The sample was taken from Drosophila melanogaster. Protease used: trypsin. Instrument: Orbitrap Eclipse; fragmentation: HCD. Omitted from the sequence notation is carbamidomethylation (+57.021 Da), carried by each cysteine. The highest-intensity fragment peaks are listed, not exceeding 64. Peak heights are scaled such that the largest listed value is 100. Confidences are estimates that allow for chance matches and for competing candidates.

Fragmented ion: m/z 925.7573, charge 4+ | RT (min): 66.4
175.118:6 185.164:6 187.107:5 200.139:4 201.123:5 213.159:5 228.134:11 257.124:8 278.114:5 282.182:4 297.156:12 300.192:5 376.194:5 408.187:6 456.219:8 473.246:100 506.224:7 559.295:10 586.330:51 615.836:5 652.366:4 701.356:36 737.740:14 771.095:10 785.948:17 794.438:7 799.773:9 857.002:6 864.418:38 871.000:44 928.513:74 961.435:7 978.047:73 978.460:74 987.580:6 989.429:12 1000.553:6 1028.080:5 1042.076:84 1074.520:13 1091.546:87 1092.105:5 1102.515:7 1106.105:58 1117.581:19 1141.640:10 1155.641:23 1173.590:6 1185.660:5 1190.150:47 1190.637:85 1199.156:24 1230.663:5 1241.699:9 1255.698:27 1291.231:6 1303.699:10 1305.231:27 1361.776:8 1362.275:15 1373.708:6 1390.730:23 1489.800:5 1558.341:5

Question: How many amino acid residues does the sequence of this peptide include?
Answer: 34 amino acid residues.

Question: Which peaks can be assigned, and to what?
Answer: [(175.118, "y1"), (185.164, "VL-28 internal"), (187.107, "VS internal"), (200.139, "VQ-28 internal"), (201.123, "SL internal"), (213.159, "VL internal"), (228.134, "VQ internal"), (257.124, "QQ internal"), (278.114, "NY internal"), (282.182, "VSL-18 internal"), (300.192, "VSL internal"), (376.194, "y3"), (456.219, "y4-17"), (473.246, "y4"), (506.224, "INYD internal"), (559.295, "b11^2"), (586.330, "y5"), (615.836, "b12^2"), (701.356, "y6"), (737.740, "b21^3"), (785.948, "b15^2"), (799.773, "b23^3"), (864.418, "y7"), (871.000, "b17^2"), (928.513, "b18^2"), (961.435, "y8-17"), (978.047, "b19^2"), (978.460, "y8"), (1000.553, "b28^3"), (1042.076, "b20^2"), (1074.520, "y9-17"), (1091.546, "y9"), (1106.105, "b21^2"), (1117.581, "b11"), (1155.641, "b22^2"), (1173.590, "y10-17"), (1190.150, "b23-18^2"), (1199.156, "b23^2"), (1230.663, "b12"), (1255.698, "b24^2"), (1303.699, "y11"), (1305.231, "b25^2"), (1361.776, "b26^2"), (1362.275, "b26^2 M+1"), (1373.708, "y12-17"), (1390.730, "y12"), (1489.800, "y13")]

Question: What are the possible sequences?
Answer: SGSSRVLITTDLLARGIDVQQVSLVINYDLPSNR
How sure: firm

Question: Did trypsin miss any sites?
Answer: Total missed: 2 (after R5 and R15).